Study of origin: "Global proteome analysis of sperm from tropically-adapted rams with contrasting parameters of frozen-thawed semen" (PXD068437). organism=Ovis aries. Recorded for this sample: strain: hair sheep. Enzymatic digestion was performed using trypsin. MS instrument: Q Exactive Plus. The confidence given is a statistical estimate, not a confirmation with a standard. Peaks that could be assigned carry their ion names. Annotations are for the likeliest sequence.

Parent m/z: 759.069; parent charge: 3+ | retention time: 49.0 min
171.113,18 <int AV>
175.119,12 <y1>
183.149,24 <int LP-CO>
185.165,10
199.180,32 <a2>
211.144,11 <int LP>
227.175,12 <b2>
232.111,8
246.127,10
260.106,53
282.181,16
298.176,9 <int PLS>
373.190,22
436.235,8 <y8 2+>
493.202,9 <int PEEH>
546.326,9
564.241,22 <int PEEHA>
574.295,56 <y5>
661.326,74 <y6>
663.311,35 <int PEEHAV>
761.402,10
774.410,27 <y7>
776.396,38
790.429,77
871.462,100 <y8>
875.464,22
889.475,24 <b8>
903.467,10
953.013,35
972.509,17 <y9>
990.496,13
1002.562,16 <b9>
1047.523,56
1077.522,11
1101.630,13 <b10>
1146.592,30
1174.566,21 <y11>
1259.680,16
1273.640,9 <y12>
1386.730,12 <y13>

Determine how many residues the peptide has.
Its length is 21 residues.

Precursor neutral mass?
Using (m/z − 1.00728) × 3, the mass is 2274.185 Da.

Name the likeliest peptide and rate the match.
* ILPEEHAVLVSDTPLSPTSNR - near certain
Likely co-fragmented peptide: VC[Carbamidomethyl]IVGSGNWGSAIAK, 2+, precursor 759.89. Ions: b2 260.106, b3 373.190, y6 546.326, y9 903.467, y10 990.496, y11 1047.523, y12 1146.592, y13 1259.680